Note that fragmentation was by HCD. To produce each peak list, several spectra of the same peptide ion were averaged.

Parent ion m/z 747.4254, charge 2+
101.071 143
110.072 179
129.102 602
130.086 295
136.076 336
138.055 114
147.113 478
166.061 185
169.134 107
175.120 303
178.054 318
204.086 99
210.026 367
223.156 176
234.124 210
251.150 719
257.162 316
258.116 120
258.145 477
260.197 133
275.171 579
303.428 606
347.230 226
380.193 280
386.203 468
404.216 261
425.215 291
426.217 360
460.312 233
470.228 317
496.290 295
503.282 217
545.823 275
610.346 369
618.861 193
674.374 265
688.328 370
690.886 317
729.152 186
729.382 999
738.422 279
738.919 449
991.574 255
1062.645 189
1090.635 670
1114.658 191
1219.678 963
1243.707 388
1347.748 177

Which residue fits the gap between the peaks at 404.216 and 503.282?
A residue mass of 99.068, that of valine (V), matches the observed gap of 99.066.

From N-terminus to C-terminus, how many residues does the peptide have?
The peptide is 12 residues long.

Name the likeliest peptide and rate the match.
#1 LHEIRTQLVEQK 0.99

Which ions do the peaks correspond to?
imm(Q): 101.07
imm(H): 110.07
y(1)-H2O: 129.10
y(1)-NH3: 130.09
y(1): 147.11
a(2): 223.16
b(2): 251.15
y(2)-H2O: 257.16
y(2)-NH3: 258.15
y(2): 275.17
b(3): 380.19
y(3)-H2O: 386.20
y(3): 404.22
b(8)²⁺: 496.29
y(4): 503.28
b(9)²⁺: 545.82
b(10)²⁺: 610.35
b(11)²⁺: 674.37
y(11)²⁺: 690.89
precursor-H2O²⁺: 738.42
precursor-NH3²⁺: 738.92
b(8): 991.57
a(9): 1062.65
b(9): 1090.64
y(9): 1114.66
b(10): 1219.68
y(10): 1243.71
b(11): 1347.75

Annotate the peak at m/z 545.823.
The identity of the m/z 545.823 peak is b(9)²⁺: the first 9 residues (LHEIRTQLV), charge 2+.